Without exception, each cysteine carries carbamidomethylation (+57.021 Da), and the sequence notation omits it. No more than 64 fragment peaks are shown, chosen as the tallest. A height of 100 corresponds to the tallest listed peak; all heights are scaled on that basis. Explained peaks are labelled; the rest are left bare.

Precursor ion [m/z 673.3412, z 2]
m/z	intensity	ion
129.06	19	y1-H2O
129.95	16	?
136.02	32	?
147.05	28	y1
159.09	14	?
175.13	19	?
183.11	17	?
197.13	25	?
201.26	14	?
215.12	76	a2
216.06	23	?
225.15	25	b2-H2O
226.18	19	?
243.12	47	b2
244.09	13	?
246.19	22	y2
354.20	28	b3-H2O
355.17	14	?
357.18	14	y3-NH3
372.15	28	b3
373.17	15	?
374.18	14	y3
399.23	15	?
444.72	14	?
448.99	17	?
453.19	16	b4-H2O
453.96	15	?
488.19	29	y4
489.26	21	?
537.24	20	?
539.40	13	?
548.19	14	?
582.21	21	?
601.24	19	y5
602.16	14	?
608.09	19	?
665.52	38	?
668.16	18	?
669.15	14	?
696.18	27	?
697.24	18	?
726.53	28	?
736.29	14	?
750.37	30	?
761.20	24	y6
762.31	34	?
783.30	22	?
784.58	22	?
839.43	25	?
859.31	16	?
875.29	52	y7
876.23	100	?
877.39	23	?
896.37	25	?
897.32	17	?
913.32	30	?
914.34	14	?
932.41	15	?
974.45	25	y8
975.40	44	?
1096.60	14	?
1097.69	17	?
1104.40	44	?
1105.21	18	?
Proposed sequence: ELEVNCLNQVK
Reliability: 99%
Theoretical neutral mass: 1344.6708 Da
Share of listed intensity explained: 31%
Bonds covered: 9 of 10
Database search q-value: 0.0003
Protein: Treslin (TICRR, Q7Z2Z1)
Residues: 682-692
Protein's organism: Homo sapiens
Residues the ladder does not order: E1-L2

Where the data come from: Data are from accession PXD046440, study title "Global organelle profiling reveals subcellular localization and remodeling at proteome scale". The study covers Homo sapiens and Human coronavirus OC43. Experimental condition: strain: HEK293; material: cells. The enzyme used for digestion was trypsin. MS/MS on Orbitrap Fusion Lumos, fragmentation by HCD. Fragment masses are of low resolution, good to about 0.5 m/z.